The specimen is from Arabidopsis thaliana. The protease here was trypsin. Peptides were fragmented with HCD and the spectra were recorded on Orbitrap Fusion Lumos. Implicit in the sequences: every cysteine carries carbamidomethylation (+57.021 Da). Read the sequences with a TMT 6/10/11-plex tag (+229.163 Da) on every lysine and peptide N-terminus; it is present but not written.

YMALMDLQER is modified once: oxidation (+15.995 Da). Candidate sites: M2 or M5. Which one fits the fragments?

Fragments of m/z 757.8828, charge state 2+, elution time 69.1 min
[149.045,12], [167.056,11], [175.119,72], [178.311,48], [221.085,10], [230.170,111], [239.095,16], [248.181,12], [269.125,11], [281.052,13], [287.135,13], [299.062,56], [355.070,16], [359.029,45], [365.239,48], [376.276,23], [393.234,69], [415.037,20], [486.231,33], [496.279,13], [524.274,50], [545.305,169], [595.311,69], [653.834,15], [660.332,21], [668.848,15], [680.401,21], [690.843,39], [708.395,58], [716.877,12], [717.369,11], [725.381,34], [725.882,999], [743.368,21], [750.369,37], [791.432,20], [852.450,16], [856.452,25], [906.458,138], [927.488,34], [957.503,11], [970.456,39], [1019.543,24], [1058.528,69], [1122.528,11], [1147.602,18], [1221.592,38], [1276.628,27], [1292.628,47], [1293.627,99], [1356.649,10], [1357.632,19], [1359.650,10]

Supporting ion data: b2 at 524.274, b3 at 595.311 and b4 at 708.395. Fit: M5, not M2. YMALM[+15.9949]DLQER, modified at M5.

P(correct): 0.99
Peak assignments:
- 175.119: y1
- 230.170: tag ion
- 287.135: y2-NH3
- 365.239: a1
- 393.234: b1
- 496.279: a2
- 524.274: b2
- 545.305: y4
- 595.311: b3
- 660.332: y5
- 680.401: a4
- 708.395: b4
- 725.882: prec-CH4SO++
- 743.368: y6-CH4SO
- 791.432: b5-CH4SO
- 856.452: y7-CH4SO
- 906.458: b6-CH4SO
- 927.488: y8-CH4SO
- 970.456: b6
- 1019.543: b7-CH4SO
- 1058.528: y9-CH4SO
- 1122.528: y9
- 1147.602: b8-CH4SO